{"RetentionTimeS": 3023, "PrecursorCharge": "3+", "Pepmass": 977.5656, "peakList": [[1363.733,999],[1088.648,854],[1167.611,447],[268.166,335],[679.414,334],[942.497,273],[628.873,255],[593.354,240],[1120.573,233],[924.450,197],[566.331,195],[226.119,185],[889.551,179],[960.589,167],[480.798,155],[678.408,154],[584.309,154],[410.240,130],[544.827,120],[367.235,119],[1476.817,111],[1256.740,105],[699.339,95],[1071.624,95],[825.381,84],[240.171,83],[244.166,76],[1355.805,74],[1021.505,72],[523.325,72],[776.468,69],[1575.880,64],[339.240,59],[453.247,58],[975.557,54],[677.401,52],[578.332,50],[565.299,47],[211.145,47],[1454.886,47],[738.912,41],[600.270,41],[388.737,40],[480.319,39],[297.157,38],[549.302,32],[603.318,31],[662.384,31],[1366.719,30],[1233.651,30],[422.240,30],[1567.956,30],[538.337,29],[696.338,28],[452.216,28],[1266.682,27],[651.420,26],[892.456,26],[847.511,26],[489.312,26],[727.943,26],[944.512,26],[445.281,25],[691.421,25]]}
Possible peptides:
#1 LPQNILPLAQPAVVLPVPQPEIMEVPK: 60%
#2 PLQNILPLAQPAVVLPVPQPEIMEVPK: 35%
These differ by one swap of neighbours.
Fragment assignments, taking the likeliest candidate:
y2	244.166
y5	603.318
y8	942.497
y10	1167.611
y10^2	584.309
y11	1266.682
y12	1363.733
y13	1476.817
y13^2	738.912
y14	1575.880
b2	211.145
b4	453.247
b5	566.331
b6	679.414
b7	776.468
b8	889.551
b9	960.589
b10	1088.648
b12	1256.740
b13	1355.805
b14	1454.886
b15	1567.956
b5-NH3	549.302
b6-NH3	662.384
b10-NH3	1071.624
a5	538.337
a6	651.420
PQ internal	226.119
PAV internal	268.166
AQP internal	297.157
PAVV internal	367.235
PLAQ internal	410.240
PVPQ internal	422.240
PQPE internal	452.216
PAVVL internal	480.319
PQPEI internal	565.299
PLAQPA internal	578.332
PEIME internal	600.270
PQPEIM internal	696.338
PEIMEV internal	699.339

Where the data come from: Source organism: Homo sapiens. Recorded for this sample: material: breast milk. Note that fragmentation was by HCD.